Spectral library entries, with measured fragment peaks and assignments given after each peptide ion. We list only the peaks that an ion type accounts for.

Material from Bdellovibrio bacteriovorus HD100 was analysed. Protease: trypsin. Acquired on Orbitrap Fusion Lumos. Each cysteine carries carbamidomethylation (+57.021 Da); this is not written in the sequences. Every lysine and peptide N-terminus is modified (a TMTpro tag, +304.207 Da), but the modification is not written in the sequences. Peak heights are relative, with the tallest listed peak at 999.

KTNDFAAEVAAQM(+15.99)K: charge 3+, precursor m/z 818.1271
(305.214 113) whole tag;(451.319 426) y1;
(534.315 392) b4^2+;(534.359 151) y2-CH4SO;
(598.354 160) y2;(607.854 233) b5^2+;
(643.373 343) b6^2+;(662.416 115) y3-CH4SO;
(678.891 348) b7^2+;(726.413 87) y3;
(733.453 183) y4-CH4SO;(743.412 999) b8^2+;
(792.945 407) b9^2+;(797.451 166) y4;
(804.488 231) y5-CH4SO;(828.465 249) b10^2+;
(863.986 92) b11^2+;(868.484 144) y5;
(903.557 79) y6-CH4SO;(928.014 54) b12^2+;
(967.548 76) y6;(1149.630 65) y8-H2O;
(1485.829 63) b8
Certainty: 0.99

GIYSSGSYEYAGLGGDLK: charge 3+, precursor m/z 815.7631
(136.076 793) immonium Y;(235.107 91) int(YA);
(265.118 70) int(YE-CO);(292.129 97) int(YAG);
(293.113 242) int(YE);(305.214 74) whole tag;
(362.235 94) b1;(380.145 75) int(SYE);
(447.325 70) a2;(451.320 853) y1;
(475.320 340) b2;(564.404 552) y2;
(638.383 478) b3;(679.430 213) y3;
(707.406 66) b4-H2O;(725.414 318) b4;
(736.452 452) y4;(793.473 999) y5;
(812.446 154) b5;(869.468 228) b6;
(906.560 99) y6;(938.489 519) b7-H2O;
(956.500 555) b7;(963.579 307) y7;
(1034.614 131) y8;(1101.554 92) b8-H2O;
(1119.563 141) b8;(1248.607 510) b9;
(1411.673 68) b10
Certainty: 0.99